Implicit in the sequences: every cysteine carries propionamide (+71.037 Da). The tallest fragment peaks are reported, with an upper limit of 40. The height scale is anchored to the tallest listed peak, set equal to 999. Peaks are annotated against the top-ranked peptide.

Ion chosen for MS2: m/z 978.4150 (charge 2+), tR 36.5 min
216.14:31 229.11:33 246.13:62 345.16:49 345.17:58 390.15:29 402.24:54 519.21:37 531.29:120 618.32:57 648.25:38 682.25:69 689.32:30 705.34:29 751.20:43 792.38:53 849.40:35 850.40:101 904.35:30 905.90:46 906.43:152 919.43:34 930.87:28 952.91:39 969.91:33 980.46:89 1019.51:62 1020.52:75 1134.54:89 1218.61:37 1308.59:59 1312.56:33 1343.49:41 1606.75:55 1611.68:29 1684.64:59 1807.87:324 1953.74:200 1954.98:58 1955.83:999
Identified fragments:
1955.83,prec
906.43,y10
531.29,y5
1134.54,y12
1020.52,y11 13C
246.13,a2
1019.51,y11
1308.59,y13
618.32,y6
792.38,y8
345.16,b3
648.25,b5
519.21,b4
849.40,y9
969.91,prec-NH3++
1611.68,y15
705.34,y7
Potential peptides:
#1 CVACECDLGGSSSGAEVR [99%]
Molecular formula: C75H126N24O31S3
Mass error: -1.5 ppm
Intensity explained: 57%
Backbone bonds with an ion: 11 of 17
Protein match: LIM domain only protein 7 (LMO7, Q8WWI1)
Protein's organism: Homo sapiens
Neutral mass: 1954.815 Da

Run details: The sample is from Homo sapiens. Recorded for this sample: material: cerebral cortex; clinical group: Alzheimer disease; extract: sarkosyl-insoluble fraction. Peptides were generated by digestion with trypsin. Source instrument: timsTOF Pro.